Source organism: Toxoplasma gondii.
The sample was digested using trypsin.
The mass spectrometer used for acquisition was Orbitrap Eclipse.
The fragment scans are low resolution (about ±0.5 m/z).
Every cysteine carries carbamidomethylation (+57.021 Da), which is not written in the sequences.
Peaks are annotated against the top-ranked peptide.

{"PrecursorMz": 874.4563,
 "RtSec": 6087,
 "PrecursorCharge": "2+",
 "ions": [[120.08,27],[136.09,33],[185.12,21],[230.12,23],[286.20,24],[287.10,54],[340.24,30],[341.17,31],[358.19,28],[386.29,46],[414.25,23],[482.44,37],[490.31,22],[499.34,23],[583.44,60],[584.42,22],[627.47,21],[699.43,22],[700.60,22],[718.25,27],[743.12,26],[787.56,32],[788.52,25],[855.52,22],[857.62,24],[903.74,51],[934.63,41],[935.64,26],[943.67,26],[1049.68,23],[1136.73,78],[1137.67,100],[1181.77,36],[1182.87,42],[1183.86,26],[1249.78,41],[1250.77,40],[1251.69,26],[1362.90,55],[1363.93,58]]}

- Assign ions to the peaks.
  583.44: y_5 | 787.56: y_7 +GF | 934.63: y_8 +F | 1049.68: y_9 +D | 1136.73: y_10 +S | 1249.78: y_11 +I | 1362.90: y_12 +L | 230.12: b_2 +DN | 287.10: b_3 +G | 386.29: b_4 +V | 499.34: b_5 +L | 699.43: b_7 +IS | 943.67: b_9-H2O | 358.19: a_4 | 120.08: immonium F | 935.64: y_8 M+1 | 1250.77: y_11 M+1

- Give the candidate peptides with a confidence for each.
  DNGVLISDFGFPTPLR, 99%

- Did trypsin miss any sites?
  No missed sites.

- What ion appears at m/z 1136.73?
  m/z 1136.73 = y_10; the last 10 residues (SDFGFPTPLR), charge 1+.

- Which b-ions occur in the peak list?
  b2, b3, b4, b5 and b7.

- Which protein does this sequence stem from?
  VPS9 domain-containing protein (TGME49_281570, S8F6M5), residues 93 to 108.